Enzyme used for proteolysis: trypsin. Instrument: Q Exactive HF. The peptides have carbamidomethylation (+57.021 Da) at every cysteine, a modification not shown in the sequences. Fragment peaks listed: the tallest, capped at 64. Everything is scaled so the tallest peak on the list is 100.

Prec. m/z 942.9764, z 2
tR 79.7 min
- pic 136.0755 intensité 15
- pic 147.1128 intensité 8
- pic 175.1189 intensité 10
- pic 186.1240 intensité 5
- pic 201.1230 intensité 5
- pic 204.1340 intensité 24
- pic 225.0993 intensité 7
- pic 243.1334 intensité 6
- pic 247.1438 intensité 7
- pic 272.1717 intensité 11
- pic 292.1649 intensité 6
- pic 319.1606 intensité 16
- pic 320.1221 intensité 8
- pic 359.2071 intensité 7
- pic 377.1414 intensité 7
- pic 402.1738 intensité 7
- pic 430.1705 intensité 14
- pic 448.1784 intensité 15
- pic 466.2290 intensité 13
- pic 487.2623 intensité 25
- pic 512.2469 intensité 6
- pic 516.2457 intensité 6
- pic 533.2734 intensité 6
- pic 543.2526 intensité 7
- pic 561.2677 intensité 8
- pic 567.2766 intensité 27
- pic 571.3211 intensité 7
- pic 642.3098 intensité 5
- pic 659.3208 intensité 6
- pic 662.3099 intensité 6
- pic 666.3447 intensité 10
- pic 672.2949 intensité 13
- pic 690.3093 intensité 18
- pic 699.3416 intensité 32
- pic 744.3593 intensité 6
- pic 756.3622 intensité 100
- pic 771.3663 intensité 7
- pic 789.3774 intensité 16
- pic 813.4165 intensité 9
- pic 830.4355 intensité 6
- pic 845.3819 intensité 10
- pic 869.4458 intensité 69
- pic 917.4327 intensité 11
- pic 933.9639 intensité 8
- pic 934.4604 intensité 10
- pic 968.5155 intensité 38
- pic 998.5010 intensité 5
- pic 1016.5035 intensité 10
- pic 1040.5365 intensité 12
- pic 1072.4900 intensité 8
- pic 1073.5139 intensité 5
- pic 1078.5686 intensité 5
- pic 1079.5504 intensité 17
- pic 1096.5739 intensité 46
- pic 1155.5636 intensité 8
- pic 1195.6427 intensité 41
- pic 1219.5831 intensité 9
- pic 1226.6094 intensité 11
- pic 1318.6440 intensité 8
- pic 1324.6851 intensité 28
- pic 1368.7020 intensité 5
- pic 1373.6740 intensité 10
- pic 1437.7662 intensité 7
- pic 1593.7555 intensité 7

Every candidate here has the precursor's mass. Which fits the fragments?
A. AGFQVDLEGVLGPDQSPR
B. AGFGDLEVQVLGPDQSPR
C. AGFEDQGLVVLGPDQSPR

Candidate B, AGFGDLEVQVLGPDQSPR. Matching the b and y ions to the spectrum gives 10 for A, 18 for B and 10 for C.

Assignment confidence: 99%
Peak labels:
175.12,y1
243.13,internal-LE
272.17,y2
320.12,internal-FGD
359.21,y3
430.17,b5-H2O
448.18,b5
487.26,y4
533.27,a6
543.25,b6-H2O
561.27,b6
662.31,a7
672.29,b7-H2O
690.31,b7
699.34,y6
756.36,y7
771.37,b8-H2O
789.38,b8
869.45,y8
917.43,b9
933.96,prec-H2O++
934.46,prec-NH3++
968.52,y9
998.50,b10-H2O
1016.50,b10
1078.57,y10-H2O
1079.55,y10-NH3
1096.57,y10
1195.64,y11
1324.69,y12
1437.77,y13
Probably mixed in: KYGYFADGGLFVTFDGK [z=2] - y1 147.11, y2 204.13, b2 292.16, y3 319.16, y4 466.23, b4 512.25, y5 567.28, b5 659.32, y6 666.34, y7 813.42, b7 845.38, y10 1040.54, y11 1155.56, b11 1219.58, y12 1226.61, b12 1318.64, y13 1373.67, y15 1593.76